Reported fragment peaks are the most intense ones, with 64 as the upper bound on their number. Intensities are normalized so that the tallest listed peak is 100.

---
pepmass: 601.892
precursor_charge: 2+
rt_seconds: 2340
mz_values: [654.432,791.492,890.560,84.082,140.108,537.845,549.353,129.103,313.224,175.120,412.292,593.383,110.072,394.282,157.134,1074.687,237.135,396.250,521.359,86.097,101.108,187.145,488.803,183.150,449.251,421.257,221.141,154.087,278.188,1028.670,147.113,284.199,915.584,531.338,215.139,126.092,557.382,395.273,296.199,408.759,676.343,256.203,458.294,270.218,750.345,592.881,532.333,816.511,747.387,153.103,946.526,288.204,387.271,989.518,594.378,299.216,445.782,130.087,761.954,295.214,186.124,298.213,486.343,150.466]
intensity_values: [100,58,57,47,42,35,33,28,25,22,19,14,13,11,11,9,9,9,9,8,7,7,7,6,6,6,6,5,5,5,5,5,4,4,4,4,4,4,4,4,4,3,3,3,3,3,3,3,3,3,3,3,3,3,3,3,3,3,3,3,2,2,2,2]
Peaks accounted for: 175.120 (y1), 288.204 (y2), 387.271 (y3), 486.343 (y4), 557.382 (y5), 654.432 (y6), 791.492 (y7), 396.250 (y7++), 890.560 (y8), 445.782 (y8++), 1074.687 (y9), 537.845 (y9++), 313.224 (b2), 412.292 (b3), 549.353 (b4), 816.511 (b7), 408.759 (b7++), 915.584 (b8), 458.294 (b8++), 1028.670 (b9), 295.214 (b2-H2O), 296.199 (b2-NH3), 394.282 (b3-H2O), 531.338 (b4-H2O), 101.108 (a1), 521.359 (a4), 592.881 (parent-H2O++), 593.383 (parent-NH3++), 237.135 (int(VH)), 256.203 (int(K[Propionyl]V-CO)), 284.199 (int(K[Propionyl]V)), 421.257 (int(K[Propionyl]VH)), 84.082 (imm(K-NH3)), 86.097 (imm(L/I)), 110.072 (imm(H))
Peptide candidates:
* KK[Propionyl]VHPAVVIR	probable
Calculated monoisotopic mass: 1201.7659 Da
Bond coverage: 9 of 9
Precursor neutral mass: 1201.769 Da

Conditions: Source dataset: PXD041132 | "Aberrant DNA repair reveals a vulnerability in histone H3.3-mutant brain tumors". The sample was prepared from Homo sapiens. The sample: strain: U2OS; material: cells (histone gel bands from total extract). For digestion, trypsin was used. Spectra from Q Exactive HF, fragmentation method HCD.